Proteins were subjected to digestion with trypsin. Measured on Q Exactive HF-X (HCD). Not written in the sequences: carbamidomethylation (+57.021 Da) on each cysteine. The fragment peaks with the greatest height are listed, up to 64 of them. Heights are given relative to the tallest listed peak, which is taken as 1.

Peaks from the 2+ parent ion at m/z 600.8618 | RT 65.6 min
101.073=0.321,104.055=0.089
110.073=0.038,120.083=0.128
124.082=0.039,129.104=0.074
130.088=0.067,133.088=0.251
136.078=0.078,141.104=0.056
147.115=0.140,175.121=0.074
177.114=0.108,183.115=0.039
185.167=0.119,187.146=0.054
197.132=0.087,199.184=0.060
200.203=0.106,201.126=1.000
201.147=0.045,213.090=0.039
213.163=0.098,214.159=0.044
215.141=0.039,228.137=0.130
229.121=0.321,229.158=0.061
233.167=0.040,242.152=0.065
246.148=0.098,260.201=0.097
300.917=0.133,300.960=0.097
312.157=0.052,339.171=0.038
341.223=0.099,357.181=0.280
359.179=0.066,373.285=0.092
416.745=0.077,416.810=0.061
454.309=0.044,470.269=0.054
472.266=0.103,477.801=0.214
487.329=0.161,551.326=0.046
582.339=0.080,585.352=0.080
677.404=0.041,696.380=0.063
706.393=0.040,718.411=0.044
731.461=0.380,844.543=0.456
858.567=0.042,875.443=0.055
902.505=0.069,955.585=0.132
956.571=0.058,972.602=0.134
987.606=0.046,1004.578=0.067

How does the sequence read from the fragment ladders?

Precursor: m/z 600.8618; charge: 2+; neutral mass: 1199.709 Da.

In the y series, reading runs from the C-terminus and begins at water plus a proton (19.018):
y1 147.115: +128.097 = K
y2 260.201: +113.086 = L/I
y3 373.285: +113.084 = L/I
y4 487.329: +114.044 = N
y6 731.461: +244.132 = a gap consistent with F + P, or L/I + M
y7 844.543: +113.082 = L/I
y8 972.602: +128.059 = Q
Taking the last y ion from MH+ leaves 228.11 = a gap consistent with D + L/I, or E + V

b series, read from the N-terminus, starting from a proton (1.007):
b2 229.121: +228.114 = a gap consistent with D + L/I, or E + V
b3 357.181: +128.060 = Q
b4 470.269: +113.088 = L/I

So far the sequence reads <gap 228.114>QL<gap 244.132>NLLK, with masses in place of the unread parts. Leu and Ile weigh the same, so both are written L.

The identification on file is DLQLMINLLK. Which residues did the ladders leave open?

228.114 = DL (calculated 228.111)
244.132 = MI (calculated 244.125)
Total: 1199.695 Da calculated, 1199.709 Da from the precursor.

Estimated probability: 99%
Fragment ions:
147.115  y1 +K
260.201  y2 +L
373.285  y3 +L
487.329  y4 +N
731.461  y6 +MI
844.543  y7 +L
972.602  y8 +Q
229.121  b2 +DL
357.181  b3 +Q
470.269  b4 +L
129.104  y1-18
130.088  y1-17
955.585  y8-17
339.171  b3-18
696.380  b6-18
201.126  a2
214.159  LQ-28 internal
228.137  IN internal
242.152  LQ internal
341.223  INL internal
359.179  MIN internal
454.309  INLL internal
472.266  LMIN internal
101.073  imm(Q)
104.055  imm(M)